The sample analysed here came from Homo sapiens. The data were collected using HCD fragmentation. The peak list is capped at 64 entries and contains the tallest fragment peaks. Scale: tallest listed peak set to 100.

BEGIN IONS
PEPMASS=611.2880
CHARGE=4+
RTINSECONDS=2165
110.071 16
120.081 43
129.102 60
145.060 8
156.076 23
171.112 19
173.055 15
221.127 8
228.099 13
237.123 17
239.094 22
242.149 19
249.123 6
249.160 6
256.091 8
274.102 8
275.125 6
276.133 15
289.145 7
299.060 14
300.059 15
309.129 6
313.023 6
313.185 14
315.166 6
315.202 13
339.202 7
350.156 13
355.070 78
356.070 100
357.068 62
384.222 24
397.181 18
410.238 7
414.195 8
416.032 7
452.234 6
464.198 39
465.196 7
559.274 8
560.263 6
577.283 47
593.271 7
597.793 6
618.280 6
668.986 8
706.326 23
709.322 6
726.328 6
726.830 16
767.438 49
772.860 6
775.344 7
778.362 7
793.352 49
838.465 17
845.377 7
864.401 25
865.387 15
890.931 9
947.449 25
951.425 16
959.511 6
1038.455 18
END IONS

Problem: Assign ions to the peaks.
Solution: {"156.08": "y1", "350.16": "y3", "464.20": "y4", "577.28": "y5", "289.15": "y5^2+", "706.33": "y6", "793.35": "y7", "397.18": "y7^2+", "864.40": "y8", "951.43": "y9", "1038.46": "y10", "726.33": "y14^2+", "947.45": "y18^2+", "173.06": "b2", "274.10": "b3", "275.13": "y2-18", "775.34": "y7-18", "256.09": "b3-18", "845.38": "b8-18", "145.06": "a2", "309.13": "internal NGH", "313.19": "internal KPS", "315.17": "internal NSL", "414.20": "internal PSTQ", "110.07": "H immonium", "120.08": "F immonium"}

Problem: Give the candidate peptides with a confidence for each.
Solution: N[Deamidated]GTFQNSLKPSTQSSASELNGHH 0.99

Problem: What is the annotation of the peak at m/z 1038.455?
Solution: m/z 1038.455 = y10; the last 10 residues (SSASELNGHH), charge 1+.

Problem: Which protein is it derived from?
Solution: Ubiquitin-associated protein 1 (UBAP1, Q9NZ09), residues 295 to 317.

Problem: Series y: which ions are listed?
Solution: y1, y3, y4, y5, y6, y7, y8, y9, y10, y14 and y18.

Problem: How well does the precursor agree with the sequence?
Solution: The calculated m/z comes out at 611.2875, for an error of +0.9 ppm.